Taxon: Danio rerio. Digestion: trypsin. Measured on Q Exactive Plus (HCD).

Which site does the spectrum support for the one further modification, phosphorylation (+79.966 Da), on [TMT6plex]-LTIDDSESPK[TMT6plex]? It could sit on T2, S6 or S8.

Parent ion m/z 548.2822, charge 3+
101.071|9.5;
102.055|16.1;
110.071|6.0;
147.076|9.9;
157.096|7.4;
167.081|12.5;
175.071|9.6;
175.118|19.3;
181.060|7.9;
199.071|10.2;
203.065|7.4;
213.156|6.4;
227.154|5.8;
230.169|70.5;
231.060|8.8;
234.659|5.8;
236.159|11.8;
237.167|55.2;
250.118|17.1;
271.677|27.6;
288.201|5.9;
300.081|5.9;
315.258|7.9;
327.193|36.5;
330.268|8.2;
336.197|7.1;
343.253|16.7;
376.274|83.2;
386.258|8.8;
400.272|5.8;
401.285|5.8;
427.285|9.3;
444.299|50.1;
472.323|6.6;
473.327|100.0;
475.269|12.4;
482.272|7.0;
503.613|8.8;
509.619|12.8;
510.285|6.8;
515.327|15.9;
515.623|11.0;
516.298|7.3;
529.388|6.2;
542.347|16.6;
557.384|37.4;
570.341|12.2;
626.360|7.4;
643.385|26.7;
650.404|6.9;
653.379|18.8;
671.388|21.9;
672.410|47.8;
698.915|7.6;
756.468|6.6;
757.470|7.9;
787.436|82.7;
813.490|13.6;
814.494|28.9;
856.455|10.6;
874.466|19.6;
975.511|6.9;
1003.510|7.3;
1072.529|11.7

A fit to b6 at 874.466 and b7 at 1003.510 is obtained with S8 and not with S6. S8 fits b2 at 444.299, b4 at 672.410 and b5 at 787.436; the alternative, T2, fails to. [TMT6plex]-LTIDDSES[Phospho]PK[TMT6plex], with S8 as the site.

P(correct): 99%
Assignments: [(376.274, "y1"), (473.327, "y2"), (237.167, "y2^2+"), (343.253, "b1"), (444.299, "b2"), (557.384, "b3"), (672.410, "b4"), (787.436, "b5"), (874.466, "b6"), (1003.510, "b7"), (542.347, "y3-98"), (271.677, "y3-98^2+"), (671.388, "y4-98"), (336.197, "y4-98^2+"), (856.455, "b6-18"), (1072.529, "b8-98"), (315.258, "a1"), (529.388, "a3"), (975.511, "a7"), (515.623, "prec-98^3+"), (175.071, "internal DS-28"), (203.065, "internal DS"), (231.060, "internal DD"), (102.055, "Imm-E"), (230.169, "intact tag")]